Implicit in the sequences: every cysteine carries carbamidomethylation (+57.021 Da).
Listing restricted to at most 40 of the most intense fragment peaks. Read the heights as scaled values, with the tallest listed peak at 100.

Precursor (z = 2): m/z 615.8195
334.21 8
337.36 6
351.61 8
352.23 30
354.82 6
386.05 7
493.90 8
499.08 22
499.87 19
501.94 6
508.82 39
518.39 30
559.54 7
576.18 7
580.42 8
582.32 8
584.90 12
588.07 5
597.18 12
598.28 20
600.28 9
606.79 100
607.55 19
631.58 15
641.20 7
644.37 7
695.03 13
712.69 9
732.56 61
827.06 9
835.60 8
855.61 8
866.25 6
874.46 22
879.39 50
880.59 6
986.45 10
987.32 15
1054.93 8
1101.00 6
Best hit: [+42.0106]-ATHFTLNTGAR (very high)
Molecular formula: C53H83N17O17
Explained intensity: 59%
Bond coverage: 6 of 10
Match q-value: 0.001
Neutral mass: 1229.624 Da
Labelled peaks:
334.21,b3-H2O
352.23,b3
499.08,b4
508.82,y9++
518.39,y5
559.54,y10++
582.32,b5-H2O
600.28,b5
606.79,precursor-H2O++
631.58,y6
732.56,y7
879.39,y8
880.59,y8 isotope

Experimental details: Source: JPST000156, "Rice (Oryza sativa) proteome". The biological source of the sample is Oryza sativa. Shotgun proteogenomics of undifferentiated cultured rice cells to build a proteome database that maps peptides to the rice genome and finds novel gene features. Tryptic digests were analysed unfractionated or after strong cation exchange or isoelectric focusing fractionation. Sample details: material: undifferentiated cultured cells; extract: tryptic digest; fraction: IEF fraction 5. Digested with trypsin. Instrument used: LTQ Orbitrap. Expect fragment mass errors of up to 0.5 m/z.